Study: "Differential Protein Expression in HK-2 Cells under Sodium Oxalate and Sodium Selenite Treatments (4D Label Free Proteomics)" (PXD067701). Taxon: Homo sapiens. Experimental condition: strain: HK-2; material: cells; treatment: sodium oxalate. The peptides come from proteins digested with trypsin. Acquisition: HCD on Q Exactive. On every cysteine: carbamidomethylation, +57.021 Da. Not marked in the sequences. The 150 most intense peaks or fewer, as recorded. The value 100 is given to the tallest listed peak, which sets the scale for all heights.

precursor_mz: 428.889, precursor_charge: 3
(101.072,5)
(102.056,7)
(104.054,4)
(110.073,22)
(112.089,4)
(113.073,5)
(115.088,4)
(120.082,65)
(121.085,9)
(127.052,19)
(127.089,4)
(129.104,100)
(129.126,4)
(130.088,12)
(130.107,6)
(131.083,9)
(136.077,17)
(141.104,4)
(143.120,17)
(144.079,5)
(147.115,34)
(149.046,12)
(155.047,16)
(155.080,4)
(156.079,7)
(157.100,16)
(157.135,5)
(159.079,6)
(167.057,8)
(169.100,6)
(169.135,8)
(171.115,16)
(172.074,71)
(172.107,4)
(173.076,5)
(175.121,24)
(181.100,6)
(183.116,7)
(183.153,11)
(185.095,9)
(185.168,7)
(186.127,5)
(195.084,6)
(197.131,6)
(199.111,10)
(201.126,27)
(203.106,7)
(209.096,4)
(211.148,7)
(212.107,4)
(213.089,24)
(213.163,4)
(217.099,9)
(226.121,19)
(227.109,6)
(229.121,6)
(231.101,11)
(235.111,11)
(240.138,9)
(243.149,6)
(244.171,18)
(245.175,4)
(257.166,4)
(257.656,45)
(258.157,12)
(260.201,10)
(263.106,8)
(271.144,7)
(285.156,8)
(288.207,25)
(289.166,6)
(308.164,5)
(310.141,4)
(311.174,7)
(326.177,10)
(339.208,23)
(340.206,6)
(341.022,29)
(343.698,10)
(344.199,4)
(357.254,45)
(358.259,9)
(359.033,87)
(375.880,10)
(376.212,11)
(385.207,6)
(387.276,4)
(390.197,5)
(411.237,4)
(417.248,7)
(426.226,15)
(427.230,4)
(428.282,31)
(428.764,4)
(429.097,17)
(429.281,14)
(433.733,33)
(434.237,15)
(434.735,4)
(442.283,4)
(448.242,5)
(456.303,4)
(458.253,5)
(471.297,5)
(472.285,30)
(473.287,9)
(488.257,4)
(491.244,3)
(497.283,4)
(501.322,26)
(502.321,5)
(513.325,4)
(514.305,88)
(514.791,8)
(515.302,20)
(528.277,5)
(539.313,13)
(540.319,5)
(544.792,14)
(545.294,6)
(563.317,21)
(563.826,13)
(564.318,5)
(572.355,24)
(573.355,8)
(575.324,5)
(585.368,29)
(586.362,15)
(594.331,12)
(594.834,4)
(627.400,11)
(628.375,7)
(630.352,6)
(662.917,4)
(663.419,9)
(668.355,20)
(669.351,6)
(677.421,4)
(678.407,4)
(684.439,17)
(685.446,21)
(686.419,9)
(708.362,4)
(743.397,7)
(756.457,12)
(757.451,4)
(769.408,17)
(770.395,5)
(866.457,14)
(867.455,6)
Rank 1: GVFDPTEIHNR, near certain
Chemical formula: C56H85N17O18 | Explained intensity: 21% | Bond coverage: 9 of 10 | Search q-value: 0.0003 | Protein: Protein cornichon homolog 4 (CNIH4, Q9P003) | Taxon: Homo sapiens | Observed mass: 1283.645 Da | Cleavage: one end was not made by the enzyme
Annotated peaks:
imm(E)	102.056
imm(H)	110.073
imm(R-NH3)	112.089
imm(F)	120.082
imm(F) M+1	121.085
a2	129.104
a2 M+1	130.107
b2	157.100
y1	175.121
y2	289.166
y6++	385.207
y3	426.226
y3 M+1	427.230
y7++	433.733
y7++ M+1	434.237
y7++ M+2	434.735
y8++	491.244
y4	539.313
y4 M+1	540.319
y5	668.355
y6	769.408
y7	866.457
y7 M+1	867.455